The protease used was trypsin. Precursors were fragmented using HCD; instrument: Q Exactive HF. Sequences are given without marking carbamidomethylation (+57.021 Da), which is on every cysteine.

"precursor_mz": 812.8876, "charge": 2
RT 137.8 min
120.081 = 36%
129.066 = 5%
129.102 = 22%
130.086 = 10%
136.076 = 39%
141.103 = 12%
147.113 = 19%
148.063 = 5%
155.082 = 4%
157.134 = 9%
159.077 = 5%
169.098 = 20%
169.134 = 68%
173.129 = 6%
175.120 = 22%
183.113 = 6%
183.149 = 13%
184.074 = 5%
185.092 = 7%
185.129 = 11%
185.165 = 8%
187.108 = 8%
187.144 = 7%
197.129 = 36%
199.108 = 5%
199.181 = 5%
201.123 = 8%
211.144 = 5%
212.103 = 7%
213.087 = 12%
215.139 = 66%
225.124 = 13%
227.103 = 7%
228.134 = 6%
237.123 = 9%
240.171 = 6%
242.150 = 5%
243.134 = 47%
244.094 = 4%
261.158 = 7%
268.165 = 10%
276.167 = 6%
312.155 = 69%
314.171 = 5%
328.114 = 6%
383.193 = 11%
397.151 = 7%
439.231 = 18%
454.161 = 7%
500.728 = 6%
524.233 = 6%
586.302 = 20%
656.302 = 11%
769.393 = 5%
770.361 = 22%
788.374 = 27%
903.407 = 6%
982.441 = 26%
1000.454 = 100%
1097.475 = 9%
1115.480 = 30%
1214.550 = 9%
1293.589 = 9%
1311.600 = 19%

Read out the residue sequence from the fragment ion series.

The precursor ion (m/z 812.8876, charge 2+) has a neutral mass of 1623.761 Da.

y series, C-terminal residue first, counted from water plus a proton (19.018):
y1 175.120: +156.102 = R
y2 276.167: +101.047 = T
y3 439.231: +163.064 = Y
y4 586.302: +147.071 = F
y? 788.374: +202.072 = a gap that could be A + M, or D + S
y? 903.407: +115.033 = D
y? 1000.454: +97.047 = P
y? 1115.480: +115.026 = D
y? 1214.550: +99.070 = V
y? 1311.600: +97.050 = P
The gap from the last y ion to the whole peptide (MH+) is 313.17, which corresponds to a stretch that the mass alone does not identify

b ladder, starting at 1.007 for a proton, read from the N-terminus:
b2 243.134: +242.127 = a gap that could be E + L/I, or K + N
b3 314.171: +71.037 = A

Partial sequence: [242.127]APVDPD[202.072]FYTR.

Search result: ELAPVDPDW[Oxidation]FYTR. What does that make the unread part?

EL accounts for the 242.127 gap (calc. 242.127).
W[Oxidation] accounts for the 202.072 gap (calc. 202.074).
The peptide's calculated mass is 1623.757 Da.

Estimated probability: 0.90
Peaks accounted for:
immonium F: 120.081
immonium Y: 136.076
internal-AP-CO: 141.103
internal-LA-CO: 157.134
internal-AP: 169.098
internal-PV-CO: 169.134
y1: 175.120
internal-DP-CO: 185.092
internal-LA: 185.129
internal-PV: 197.129
internal-DP: 213.087
a2: 215.139
b2-H2O: 225.124
b2: 243.134
internal-APV: 268.165
y2: 276.167
internal-PVD: 312.155
b3: 314.171
internal-DPD: 328.114
internal-APVD: 383.193
y3: 439.231
y7²⁺: 500.728
internal-PVDPD: 524.233
y4: 586.302
y10²⁺: 656.302
y5-H2O: 770.361
y5: 788.374
y6: 903.407
y7-H2O: 982.441
y7: 1000.454
y8-H2O: 1097.475
y8: 1115.480
y9: 1214.550
y10-H2O: 1293.589
y10: 1311.600